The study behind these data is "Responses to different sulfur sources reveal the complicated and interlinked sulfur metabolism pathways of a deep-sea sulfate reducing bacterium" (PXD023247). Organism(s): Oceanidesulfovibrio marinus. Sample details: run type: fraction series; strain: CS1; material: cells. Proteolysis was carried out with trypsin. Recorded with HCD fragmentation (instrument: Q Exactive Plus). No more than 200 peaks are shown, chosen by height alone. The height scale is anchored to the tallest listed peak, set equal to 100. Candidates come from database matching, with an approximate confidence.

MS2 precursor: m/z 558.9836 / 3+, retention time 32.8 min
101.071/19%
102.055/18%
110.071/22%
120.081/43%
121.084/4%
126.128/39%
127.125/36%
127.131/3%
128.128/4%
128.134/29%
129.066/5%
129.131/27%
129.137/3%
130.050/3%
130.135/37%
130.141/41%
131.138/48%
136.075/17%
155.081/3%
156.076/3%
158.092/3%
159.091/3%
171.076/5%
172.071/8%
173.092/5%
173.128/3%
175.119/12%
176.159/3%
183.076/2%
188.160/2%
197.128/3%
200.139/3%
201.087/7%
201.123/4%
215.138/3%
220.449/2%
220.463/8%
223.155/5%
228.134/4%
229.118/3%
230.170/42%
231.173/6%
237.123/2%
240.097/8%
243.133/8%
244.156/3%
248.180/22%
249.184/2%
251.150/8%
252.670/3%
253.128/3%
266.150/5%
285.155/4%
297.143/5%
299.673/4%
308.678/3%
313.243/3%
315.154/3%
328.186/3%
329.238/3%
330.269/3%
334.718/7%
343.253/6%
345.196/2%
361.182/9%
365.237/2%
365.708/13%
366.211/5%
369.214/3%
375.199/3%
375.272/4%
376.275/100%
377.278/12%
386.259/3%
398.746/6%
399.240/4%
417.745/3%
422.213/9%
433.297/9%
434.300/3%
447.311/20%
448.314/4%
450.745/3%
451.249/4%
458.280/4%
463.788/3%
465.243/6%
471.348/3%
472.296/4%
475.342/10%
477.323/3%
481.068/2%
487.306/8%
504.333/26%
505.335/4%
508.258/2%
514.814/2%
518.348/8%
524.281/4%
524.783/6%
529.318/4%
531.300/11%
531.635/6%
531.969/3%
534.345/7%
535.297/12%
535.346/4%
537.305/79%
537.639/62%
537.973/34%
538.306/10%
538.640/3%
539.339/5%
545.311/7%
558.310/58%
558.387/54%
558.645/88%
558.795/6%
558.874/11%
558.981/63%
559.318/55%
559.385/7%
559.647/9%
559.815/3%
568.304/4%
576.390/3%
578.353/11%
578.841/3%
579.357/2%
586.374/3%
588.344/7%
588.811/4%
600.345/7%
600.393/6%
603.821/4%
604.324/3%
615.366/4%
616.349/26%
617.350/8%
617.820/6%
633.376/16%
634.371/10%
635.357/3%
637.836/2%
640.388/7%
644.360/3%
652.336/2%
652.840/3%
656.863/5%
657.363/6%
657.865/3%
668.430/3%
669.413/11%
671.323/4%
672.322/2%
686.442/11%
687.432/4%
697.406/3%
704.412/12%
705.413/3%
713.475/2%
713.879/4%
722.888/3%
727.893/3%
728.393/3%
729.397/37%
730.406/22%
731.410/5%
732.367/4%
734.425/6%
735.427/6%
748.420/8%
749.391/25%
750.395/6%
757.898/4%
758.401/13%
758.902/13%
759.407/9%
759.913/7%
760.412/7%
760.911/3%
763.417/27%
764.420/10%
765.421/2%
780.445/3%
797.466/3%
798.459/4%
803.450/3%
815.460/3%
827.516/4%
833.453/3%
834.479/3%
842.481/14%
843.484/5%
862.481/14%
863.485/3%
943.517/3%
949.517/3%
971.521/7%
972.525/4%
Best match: [TMT6plex]-LEGAELEAEQK[TMT6plex] (confidence 99%)
Calculated monoisotopic mass: 1673.9242 Da | Explained intensity: 39% | Bonds covered: 9 of 10 | Organism: Oceanidesulfovibrio marinus | Order not shown by the fragments: A4-E5
Matched peaks: {"101.071": "immonium Q", "102.055": "immonium E", "126.128": "reporter", "127.125": "reporter", "127.131": "reporter", "128.128": "reporter", "128.134": "reporter", "129.131": "reporter", "129.137": "reporter", "130.135": "reporter", "130.141": "reporter", "131.138": "reporter", "230.170": "whole tag", "231.173": "whole tag iso1", "244.156": "y(2)-17^2+", "252.670": "y(2)^2+", "308.678": "y(3)-17^2+", "343.253": "b(1)", "376.275": "y(1)", "377.278": "y(1) iso1", "472.296": "b(2)", "487.306": "y(2)-17", "504.333": "y(2)", "505.335": "y(2) iso1", "529.318": "b(3)", "558.981": "precursor^3+", "559.318": "precursor^3+ iso1", "615.366": "y(3)-18", "616.349": "y(3)-17", "617.350": "y(3)-17 iso1", "633.376": "y(3)", "704.412": "y(4)", "705.413": "y(4) iso1", "729.397": "b(5)", "730.406": "b(5) iso1", "731.410": "b(5) iso2", "833.453": "y(5)", "842.481": "b(6)", "843.484": "b(6) iso1", "971.521": "b(7)", "972.525": "b(7) iso1"}